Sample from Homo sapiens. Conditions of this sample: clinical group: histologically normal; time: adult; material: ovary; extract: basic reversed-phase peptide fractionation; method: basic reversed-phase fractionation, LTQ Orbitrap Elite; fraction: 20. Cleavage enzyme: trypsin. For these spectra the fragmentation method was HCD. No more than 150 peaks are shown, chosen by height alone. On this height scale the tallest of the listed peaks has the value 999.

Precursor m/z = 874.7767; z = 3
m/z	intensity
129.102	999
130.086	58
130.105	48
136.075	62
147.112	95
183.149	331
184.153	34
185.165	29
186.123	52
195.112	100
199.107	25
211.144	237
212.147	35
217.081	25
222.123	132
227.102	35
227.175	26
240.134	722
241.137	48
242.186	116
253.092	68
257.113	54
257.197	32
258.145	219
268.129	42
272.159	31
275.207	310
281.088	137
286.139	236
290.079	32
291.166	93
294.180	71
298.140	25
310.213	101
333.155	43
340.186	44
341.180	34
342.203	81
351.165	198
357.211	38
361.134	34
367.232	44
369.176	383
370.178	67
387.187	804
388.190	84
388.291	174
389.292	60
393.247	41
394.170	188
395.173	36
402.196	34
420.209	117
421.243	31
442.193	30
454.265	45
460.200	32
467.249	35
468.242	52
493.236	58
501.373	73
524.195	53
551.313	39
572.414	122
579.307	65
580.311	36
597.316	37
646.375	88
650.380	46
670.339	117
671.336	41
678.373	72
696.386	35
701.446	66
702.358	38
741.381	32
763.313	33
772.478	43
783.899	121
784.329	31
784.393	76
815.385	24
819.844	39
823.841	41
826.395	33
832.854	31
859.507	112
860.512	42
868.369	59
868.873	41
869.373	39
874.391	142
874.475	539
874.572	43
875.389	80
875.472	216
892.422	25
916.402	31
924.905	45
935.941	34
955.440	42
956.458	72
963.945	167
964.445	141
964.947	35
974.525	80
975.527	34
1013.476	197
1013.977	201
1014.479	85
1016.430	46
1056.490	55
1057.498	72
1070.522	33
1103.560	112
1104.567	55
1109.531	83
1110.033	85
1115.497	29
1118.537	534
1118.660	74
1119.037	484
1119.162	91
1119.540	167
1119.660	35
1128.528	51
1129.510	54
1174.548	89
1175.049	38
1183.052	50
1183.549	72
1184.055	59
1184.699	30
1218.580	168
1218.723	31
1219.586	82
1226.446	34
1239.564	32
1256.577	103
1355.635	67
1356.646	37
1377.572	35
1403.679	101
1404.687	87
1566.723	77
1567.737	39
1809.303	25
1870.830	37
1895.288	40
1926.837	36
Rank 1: EKEPIVGSTDYGKDEDSAEALLKK
P(correct): 0.99
PTMs: none
Elemental formula: C113H184N28O43
Precursor mass error: +0.4 ppm
Bonds covered: 14 of 23
Species: Homo sapiens
Fragment assignments:
* 147.112 = y1
* 275.207 = y2
* 388.291 = y3
* 501.373 = y4
* 572.414 = y5
* 701.446 = y6
* 772.478 = y7
* 859.507 = y8
* 702.358 = y13++
* 783.899 = y14++
* 963.945 = y18++
* 258.145 = b2
* 387.187 = b3
* 597.316 = b5
* 696.386 = b6
* 1174.548 = b22++
* 129.102 = y1-H2O
* 130.086 = y1-NH3
* 257.197 = y2-H2O
* 955.440 = y18-NH3++
* 240.134 = b2-H2O
* 369.176 = b3-H2O
* 579.307 = b5-H2O
* 678.373 = b6-H2O
* 340.186 = b6-NH3++
* 310.213 = internal PIV
* 357.211 = internal IVGS
* 361.134 = internal GSTD
* 367.232 = internal PIVG
* 454.265 = internal PIVGS
* 136.075 = Imm-Y
* 130.105 = y1-H2O M+1
* 241.137 = b2-H2O M+1
* 370.178 = b3-H2O M+1
* 388.190 = b3 M+1
* 389.292 = y3 M+1
* 580.311 = b5-H2O M+1
* 860.512 = y8 M+1
* 964.445 = y18++ M+1
* 964.947 = y18++ M+2
* 1175.049 = b22++ M+1